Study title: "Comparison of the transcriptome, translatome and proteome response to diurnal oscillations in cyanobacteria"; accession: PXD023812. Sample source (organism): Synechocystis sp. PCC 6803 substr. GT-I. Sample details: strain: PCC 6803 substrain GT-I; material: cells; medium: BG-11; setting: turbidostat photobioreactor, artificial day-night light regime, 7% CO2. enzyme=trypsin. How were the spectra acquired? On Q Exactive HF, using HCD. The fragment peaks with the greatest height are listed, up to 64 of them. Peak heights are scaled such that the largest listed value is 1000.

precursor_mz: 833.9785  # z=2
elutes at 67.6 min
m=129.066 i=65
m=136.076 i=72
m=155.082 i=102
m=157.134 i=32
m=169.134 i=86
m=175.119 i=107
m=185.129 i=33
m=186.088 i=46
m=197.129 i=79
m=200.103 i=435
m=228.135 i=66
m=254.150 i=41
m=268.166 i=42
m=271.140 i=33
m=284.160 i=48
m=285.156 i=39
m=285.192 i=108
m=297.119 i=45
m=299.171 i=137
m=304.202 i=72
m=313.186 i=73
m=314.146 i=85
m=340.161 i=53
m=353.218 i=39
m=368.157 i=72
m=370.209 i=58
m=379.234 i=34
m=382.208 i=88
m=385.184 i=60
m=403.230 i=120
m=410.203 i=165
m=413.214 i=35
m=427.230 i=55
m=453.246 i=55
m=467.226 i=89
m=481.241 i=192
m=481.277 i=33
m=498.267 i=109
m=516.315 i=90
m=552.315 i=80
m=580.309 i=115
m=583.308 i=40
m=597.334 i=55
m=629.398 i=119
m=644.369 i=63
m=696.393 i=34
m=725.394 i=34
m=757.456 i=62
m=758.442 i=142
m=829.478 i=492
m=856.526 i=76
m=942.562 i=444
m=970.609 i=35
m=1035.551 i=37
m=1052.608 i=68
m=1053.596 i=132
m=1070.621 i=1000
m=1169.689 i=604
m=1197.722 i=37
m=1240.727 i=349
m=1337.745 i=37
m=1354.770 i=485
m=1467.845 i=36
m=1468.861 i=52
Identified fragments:
129.066,b2
157.134,internal-AL-CO
175.119,y1
185.129,internal-AL
186.088,internal-NA
200.103,b3
228.135,internal-LN
285.156,internal-NAV
285.192,a4
299.171,internal-ALN
313.186,b4
370.209,internal-AALN
403.230,y3
410.203,b5-NH3
413.214,internal-NAVQ
427.230,b5
481.241,b6-NH3
498.267,b6
516.315,y4
580.309,b7-NH3
597.334,b7
629.398,y5
725.394,b8
758.442,y6
829.478,y7
942.562,y8
1052.608,y9-H2O
1053.596,y9-NH3
1070.621,y9
1169.689,y10
1240.727,y11
1337.745,y12-NH3
1354.770,y12
1467.845,y13
1468.861,y13 13C
Proposed sequence: GAALNAVQIAELLVER (high, 99%)
Mods: none | Calculated mass: 1665.9414 Da | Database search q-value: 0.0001 | Protein: Aspartate-semialdehyde dehydrogenase (asd, Q55512) | Location: 320-335 | Protein's organism: Synechocystis sp. | Stretches of unproven order: G1-A2, V14-E15